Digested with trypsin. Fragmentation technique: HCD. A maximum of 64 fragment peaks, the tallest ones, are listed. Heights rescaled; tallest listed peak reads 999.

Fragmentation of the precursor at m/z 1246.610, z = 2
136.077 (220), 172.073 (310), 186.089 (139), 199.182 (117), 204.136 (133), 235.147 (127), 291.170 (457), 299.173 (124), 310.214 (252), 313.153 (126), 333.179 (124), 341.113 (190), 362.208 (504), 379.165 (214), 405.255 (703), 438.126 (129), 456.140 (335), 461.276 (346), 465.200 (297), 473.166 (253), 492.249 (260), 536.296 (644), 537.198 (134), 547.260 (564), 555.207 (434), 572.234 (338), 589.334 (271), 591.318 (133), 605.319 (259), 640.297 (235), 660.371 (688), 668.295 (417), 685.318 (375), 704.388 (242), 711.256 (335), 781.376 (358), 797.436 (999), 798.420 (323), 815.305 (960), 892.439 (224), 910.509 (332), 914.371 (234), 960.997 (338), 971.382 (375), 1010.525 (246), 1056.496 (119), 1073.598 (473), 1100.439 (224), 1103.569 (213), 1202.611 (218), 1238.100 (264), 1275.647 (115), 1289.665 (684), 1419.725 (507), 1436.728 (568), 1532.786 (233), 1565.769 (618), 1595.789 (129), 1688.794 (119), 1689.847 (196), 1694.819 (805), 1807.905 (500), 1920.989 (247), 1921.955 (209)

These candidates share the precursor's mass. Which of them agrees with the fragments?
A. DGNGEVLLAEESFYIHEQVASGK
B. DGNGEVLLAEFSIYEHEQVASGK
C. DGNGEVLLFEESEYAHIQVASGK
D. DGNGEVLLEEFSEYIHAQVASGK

Final answer: D, DGNGEVLLEEFSEYIHAQVASGK. Match counts for b and y ions: 14 for A, 14 for B, 17 for C and 22 for D.

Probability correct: 0.99
Peak annotations: 204.136 -> y2+, 291.170 -> y3+, 362.208 -> y4+, 461.276 -> y5+, 589.334 -> y6+, 660.371 -> y7+, 797.436 -> y8+, 910.509 -> y9+, 1073.598 -> y10+, 1202.611 -> y11+, 1289.665 -> y12+, 1436.728 -> y13+, 1565.769 -> y14+, 1694.819 -> y15+, 1807.905 -> y16+, 1920.989 -> y17+, 960.997 -> y17++, 1010.525 -> y18++, 1103.569 -> y20++, 473.166 -> b5+, 572.234 -> b6+, 685.318 -> b7+, 798.420 -> b8+, 1056.496 -> b10+, 1419.725 -> y13-NH3+, 456.140 -> b5-NH3+, 555.207 -> b6-NH3+, 668.295 -> b7-NH3+, 781.376 -> b8-NH3+, 1238.100 -> p-NH3++, 172.073 -> int GN, 299.173 -> int AQV, 136.077 -> Imm-Y